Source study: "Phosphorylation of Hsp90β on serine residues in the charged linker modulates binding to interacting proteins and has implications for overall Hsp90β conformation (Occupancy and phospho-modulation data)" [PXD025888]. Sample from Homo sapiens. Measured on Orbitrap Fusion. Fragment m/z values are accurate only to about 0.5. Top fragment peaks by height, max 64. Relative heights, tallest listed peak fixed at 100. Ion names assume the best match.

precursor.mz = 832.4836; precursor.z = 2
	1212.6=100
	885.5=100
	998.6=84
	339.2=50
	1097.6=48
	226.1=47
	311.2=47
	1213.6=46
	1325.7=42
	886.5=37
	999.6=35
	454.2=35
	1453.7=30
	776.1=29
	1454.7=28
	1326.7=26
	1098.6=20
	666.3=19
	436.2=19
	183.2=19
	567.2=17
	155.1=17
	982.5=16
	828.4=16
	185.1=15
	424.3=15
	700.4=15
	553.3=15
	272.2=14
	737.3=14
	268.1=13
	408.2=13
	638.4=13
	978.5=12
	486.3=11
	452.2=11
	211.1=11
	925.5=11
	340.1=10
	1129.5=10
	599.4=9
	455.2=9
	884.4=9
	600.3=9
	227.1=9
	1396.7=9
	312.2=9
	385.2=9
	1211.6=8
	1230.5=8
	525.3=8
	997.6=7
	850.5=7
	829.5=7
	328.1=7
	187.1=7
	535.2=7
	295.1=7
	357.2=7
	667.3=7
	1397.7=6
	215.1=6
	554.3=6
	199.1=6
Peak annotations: y1 +R[+10.0083] at 185.1 | y2 +S at 272.2 | y3 +I at 385.2 | y4 +T at 486.3 | y5 +I at 599.4 | y6 +T at 700.4 | y7 +Q at 828.4 | y8 +G at 885.5 | y9 +I at 998.6 | y10 +V at 1097.6 | y11 +D at 1212.6 | y12 +I at 1325.7 | y13 +A at 1396.7 | y14 +G at 1453.7 | y15^2 +P at 776.1 | b2 +LP at 211.1 | b3 +G at 268.1 | b4 +A at 339.2 | b5 +I at 452.2 | b6 +D at 567.2 | b7 +V at 666.3 | a2 at 183.2 | a4 at 311.2 | a5 at 424.3 | a7 at 638.4 | b7+i at 667.3 | y7+i at 829.5 | y8+i at 886.5 | y9+i at 999.6 | y10+i at 1098.6 | y11+i at 1213.6 | y12+i at 1326.7 | y13+i at 1397.7 | y14+i at 1454.7
Best hit: LPGAIDVIGQTITISR[+10.0083]
How sure: very high, 99%
Could also be: none in contention
Chemical formula: C67[13C]6H128N16[15N]4O23
Calculated monoisotopic mass: 1662.9544 Da
Precursor mass error: -1.0 ppm
Intensity explained: 73%
Cleavages seen: 15 of 15
Protein: Pre-mRNA 3'-end-processing factor FIP1 (FIP1L1, Q6UN15)
Species: Homo sapiens
Order not fixed by the main ion series: none